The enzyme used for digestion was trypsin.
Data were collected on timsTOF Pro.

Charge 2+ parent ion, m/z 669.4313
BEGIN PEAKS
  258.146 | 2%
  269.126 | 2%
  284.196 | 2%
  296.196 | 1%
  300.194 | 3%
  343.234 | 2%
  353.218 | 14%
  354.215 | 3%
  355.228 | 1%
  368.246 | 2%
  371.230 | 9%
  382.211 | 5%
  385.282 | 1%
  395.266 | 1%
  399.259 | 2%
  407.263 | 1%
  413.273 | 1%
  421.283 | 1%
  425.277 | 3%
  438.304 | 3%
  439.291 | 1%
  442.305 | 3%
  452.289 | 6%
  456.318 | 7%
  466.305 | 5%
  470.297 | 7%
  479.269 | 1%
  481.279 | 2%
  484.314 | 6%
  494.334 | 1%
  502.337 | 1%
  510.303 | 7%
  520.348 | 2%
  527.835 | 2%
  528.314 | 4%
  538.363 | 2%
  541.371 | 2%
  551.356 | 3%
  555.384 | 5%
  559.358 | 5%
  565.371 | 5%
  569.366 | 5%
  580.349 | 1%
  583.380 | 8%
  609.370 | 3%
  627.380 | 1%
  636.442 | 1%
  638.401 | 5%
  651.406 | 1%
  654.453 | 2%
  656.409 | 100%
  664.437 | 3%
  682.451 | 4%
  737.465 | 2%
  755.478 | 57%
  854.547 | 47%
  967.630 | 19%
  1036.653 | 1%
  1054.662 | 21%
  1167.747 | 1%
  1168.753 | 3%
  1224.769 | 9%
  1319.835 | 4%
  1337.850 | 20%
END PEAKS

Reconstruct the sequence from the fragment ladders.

Precursor record: m/z 669.4313 | charge 2+ | neutral mass 1336.848 Da.

y ions, from the C-terminus, starting at water plus a proton (19.018):
y? 502.337: +483.319 = a stretch of undetermined residues
y? 559.358: +57.021 = G
y? 656.409: +97.051 = P
y? 755.478: +99.069 = V
y? 854.547: +99.069 = V
y? 967.630: +113.083 = L/I
y? 1054.662: +87.032 = S
y? 1167.747: +113.085 = L/I
y? 1224.769: +57.022 = G
From the last y ion to the intact peptide (MH+): 113.09 = L/I

Reading the b ions from the N-terminus, with a proton (1.007) as the start:
b? 284.196: +283.189 = a stretch of undetermined residues
b? 371.230: +87.034 = S
b? 484.314: +113.084 = L/I
b? 583.380: +99.066 = V
b? 682.451: +99.071 = V

Partial sequence: LGLSLVVPG<gap 483.319>. Any L could be I.

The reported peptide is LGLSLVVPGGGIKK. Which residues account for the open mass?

GGIKK weighs 483.317, for the gap of 483.319.
The peptide's calculated mass is 1336.844 Da.

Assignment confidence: confident
Annotated peaks: internal GLS = 258.146; internal PGGG = 269.126; b3 = 284.196; internal VVP = 296.196; internal SLV = 300.194; a4 = 343.234; b4-H2O = 353.218; b4 = 371.230; internal PGGGI = 382.211; internal SLVV = 399.259; internal LSLV = 413.273; a5 = 456.318; b5-H2O = 466.305; b5 = 484.314; y5 = 502.337; internal PGGGIK = 510.303; y11++ = 527.835; a6 = 555.384; y6 = 559.358; b6-H2O = 565.371; b6 = 583.380; a7 = 654.453; y7 = 656.409; b7-H2O = 664.437; b7 = 682.451; y8 = 755.478; y9 = 854.547; y10 = 967.630; y11-H2O = 1036.653; y11 = 1054.662; y12 = 1167.747; y13 = 1224.769; precursor = 1337.850